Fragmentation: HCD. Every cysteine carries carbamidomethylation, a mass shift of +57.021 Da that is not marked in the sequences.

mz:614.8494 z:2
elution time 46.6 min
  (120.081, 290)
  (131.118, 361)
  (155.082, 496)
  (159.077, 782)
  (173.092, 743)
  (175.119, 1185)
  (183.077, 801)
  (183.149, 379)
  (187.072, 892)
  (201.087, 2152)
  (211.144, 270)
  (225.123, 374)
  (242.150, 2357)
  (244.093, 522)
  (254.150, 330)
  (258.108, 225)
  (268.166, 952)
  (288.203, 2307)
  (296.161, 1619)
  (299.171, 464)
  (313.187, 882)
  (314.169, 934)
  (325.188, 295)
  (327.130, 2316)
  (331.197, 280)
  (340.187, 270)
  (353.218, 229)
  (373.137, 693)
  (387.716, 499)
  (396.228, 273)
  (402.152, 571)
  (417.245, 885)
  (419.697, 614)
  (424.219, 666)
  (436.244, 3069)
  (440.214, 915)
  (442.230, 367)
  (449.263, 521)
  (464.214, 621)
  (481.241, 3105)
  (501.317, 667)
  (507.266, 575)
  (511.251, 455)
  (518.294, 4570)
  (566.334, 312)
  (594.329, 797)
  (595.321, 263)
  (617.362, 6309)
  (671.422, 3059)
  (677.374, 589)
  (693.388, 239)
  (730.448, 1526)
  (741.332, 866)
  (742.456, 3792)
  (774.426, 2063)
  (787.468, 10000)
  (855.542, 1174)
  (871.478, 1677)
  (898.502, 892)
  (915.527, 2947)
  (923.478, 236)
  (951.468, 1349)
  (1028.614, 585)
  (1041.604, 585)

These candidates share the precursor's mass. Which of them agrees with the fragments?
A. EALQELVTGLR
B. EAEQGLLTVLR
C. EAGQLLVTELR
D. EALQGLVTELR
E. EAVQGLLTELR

D. Matched ions (b and y): 8 for A, 4 for B, 9 for C, 12 for D and 6 for E.

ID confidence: confident
Ions assigned: 175.12 (y1), 288.20 (y2), 417.25 (y3), 518.29 (y4), 617.36 (y5), 730.45 (y6), 787.47 (y7), 915.53 (y8), 1028.61 (y9), 201.09 (b2), 314.17 (b3), 442.23 (b4), 898.50 (y8-NH3), 449.26 (y8-H2O++), 183.08 (b2-H2O), 296.16 (b3-H2O), 424.22 (b4-H2O), 481.24 (b5-H2O), 594.33 (b6-H2O), 693.39 (b7-H2O), 923.48 (b9-H2O), 173.09 (a2), 242.15 (int(LQ)), 299.17 (int(LQG)), 313.19 (int(ALQ))